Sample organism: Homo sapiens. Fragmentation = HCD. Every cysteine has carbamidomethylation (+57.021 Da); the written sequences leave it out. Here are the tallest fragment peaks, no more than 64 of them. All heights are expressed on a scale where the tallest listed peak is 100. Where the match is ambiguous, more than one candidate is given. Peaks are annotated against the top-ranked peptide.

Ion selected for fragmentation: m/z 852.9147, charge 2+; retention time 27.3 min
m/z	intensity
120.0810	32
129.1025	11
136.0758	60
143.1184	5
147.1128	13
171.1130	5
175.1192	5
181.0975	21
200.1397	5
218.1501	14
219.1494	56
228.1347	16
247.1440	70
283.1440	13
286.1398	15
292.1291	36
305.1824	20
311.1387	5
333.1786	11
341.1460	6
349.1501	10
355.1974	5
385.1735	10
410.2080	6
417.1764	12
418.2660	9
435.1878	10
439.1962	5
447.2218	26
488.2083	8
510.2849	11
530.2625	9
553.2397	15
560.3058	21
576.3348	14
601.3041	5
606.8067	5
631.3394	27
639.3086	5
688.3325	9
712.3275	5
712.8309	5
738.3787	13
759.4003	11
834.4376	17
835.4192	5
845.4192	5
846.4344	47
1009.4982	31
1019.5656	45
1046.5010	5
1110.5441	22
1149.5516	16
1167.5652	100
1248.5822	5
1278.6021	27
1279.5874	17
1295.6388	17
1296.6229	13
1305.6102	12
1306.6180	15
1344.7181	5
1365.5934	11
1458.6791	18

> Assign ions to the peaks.
Imm-F	120.0810
y1-H2O	129.1025
Imm-Y	136.0758
y1	147.1128
y2-H2O	200.1397
y2	218.1501
a2	219.1494
internal-LN	228.1347
b2	247.1440
internal-FY-CO	283.1440
internal-YQ	292.1291
internal-FY	311.1387
y3	333.1786
internal-YQG	349.1501
b3	410.2080
internal-FYQ	439.1962
y4	447.2218
y5	560.3058
y6	631.3394
y12-H2O²⁺	639.3086
y7	759.4003
y8	846.4344
y9	1009.4982
y10	1110.5441
y11-H2O	1149.5516
y11	1167.5652
y12-NH3	1278.6021
y12	1295.6388
y13	1458.6791

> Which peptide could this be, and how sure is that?
1. VFYQGTYSQALNDAK (confidence 0.99)

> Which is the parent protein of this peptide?
FAS-associated factor 2 (FAF2, Q96CS3), residues 153 to 167.